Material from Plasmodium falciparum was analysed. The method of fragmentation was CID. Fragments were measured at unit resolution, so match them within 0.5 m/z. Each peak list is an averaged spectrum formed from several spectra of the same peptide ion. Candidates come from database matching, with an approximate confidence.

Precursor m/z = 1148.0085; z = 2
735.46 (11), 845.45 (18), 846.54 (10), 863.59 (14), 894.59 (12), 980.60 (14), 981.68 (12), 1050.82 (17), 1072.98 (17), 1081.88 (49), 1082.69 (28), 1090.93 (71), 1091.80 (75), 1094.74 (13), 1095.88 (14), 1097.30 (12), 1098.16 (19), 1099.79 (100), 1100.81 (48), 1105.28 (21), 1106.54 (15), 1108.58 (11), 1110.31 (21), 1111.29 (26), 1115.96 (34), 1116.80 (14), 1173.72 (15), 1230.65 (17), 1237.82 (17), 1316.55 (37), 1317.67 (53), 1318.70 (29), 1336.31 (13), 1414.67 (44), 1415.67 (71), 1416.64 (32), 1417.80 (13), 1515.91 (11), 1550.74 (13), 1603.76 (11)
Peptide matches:
* YSILSESTPGS(+79.97)LSGTEQAEMK (confidence 0.45)
* YSILSESTPGSLS(+79.97)GTEQAEMK (confidence 0.40)
Same sequence; the site is what is uncertain.
Peaks accounted for (top candidate): y6 = 735.46, b8-H2O = 863.59, y9 = 980.60, y13-H3PO4 = 1316.55, y12 = 1317.67, y12 13C = 1318.70, y13 = 1414.67